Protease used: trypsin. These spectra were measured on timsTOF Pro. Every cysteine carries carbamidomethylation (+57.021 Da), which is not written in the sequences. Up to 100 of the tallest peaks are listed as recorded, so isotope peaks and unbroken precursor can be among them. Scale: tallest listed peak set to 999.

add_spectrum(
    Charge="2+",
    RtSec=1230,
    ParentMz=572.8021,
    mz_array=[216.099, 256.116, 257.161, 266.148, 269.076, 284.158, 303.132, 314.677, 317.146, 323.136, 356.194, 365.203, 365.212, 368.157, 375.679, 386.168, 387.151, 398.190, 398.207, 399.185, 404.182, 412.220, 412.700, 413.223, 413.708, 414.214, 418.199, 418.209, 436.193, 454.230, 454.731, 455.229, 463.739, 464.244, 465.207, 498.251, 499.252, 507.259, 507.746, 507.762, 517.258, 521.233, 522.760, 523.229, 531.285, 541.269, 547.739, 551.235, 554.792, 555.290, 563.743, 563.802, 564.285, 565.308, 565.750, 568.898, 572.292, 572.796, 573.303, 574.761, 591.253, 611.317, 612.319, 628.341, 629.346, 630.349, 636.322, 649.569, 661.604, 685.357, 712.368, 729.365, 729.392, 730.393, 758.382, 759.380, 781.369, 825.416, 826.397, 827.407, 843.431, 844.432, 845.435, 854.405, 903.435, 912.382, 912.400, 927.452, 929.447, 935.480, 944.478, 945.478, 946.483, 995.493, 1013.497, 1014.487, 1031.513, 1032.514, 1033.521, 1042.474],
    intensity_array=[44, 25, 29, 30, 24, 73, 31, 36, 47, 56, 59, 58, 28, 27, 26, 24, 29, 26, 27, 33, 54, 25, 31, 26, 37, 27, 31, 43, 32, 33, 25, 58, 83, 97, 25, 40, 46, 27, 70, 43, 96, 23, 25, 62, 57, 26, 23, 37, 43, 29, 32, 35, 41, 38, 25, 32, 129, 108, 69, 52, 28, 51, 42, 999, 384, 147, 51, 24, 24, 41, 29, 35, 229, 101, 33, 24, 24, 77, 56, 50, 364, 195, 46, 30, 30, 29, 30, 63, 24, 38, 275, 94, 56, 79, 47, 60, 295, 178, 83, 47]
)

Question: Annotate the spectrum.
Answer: 418.209 [y3]; 531.285 [y4]; 628.341 [y5]; 314.677 [y5++]; 729.392 [y6]; 365.203 [y6++]; 843.431 [y7]; 944.478 [y8]; 1031.513 [y9]; 517.258 [b5]; 611.317 [y5-NH3]; 712.368 [y6-NH3]; 356.194 [y6-H2O++]; 825.416 [y7-H2O]; 826.397 [y7-NH3]; 413.223 [y7-H2O++]; 413.708 [y7-NH3++]; 927.452 [y8-NH3]; 463.739 [y8-H2O++]; 1013.497 [y9-H2O]; 1014.487 [y9-NH3]; 507.259 [y9-H2O++]; 507.746 [y9-NH3++]; 284.158 [b3-H2O]; 398.207 [b4-H2O]; 399.185 [b4-NH3]; 499.252 [b5-H2O]; 563.802 [p-H2O++]; 564.285 [p-NH3++]; 216.099 [int. TN]; 303.132 [int. STN]; 317.146 [int. TNT]; 454.230 [int. PIEN]; 414.214 [y7-NH3++ isotope]; 464.244 [y8-H2O++ isotope]; 612.319 [y5-NH3 isotope]; 629.346 [y5 isotope]; 630.349 [y5 2nd isotope]; 730.393 [y6 isotope]; 827.407 [y7-NH3 isotope]; 844.432 [y7 isotope]; 845.435 [y7 2nd isotope]; 945.478 [y8 isotope]; 946.483 [y8 2nd isotope]; 1032.514 [y9 isotope]; 1033.521 [y9 2nd isotope]

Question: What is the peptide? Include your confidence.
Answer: ISTNTPIENR (confident)

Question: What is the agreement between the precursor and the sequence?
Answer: m/z calculated: 572.8015. Resulting error: +1.1 ppm.

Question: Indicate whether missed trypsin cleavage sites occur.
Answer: No, none.

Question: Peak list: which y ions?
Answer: y3, y4, y5, y6, y7, y8 and y9.

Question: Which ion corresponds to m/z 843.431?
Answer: mz=843.431; ion=y7; description=the last 7 residues (NTPIENR), charge 1+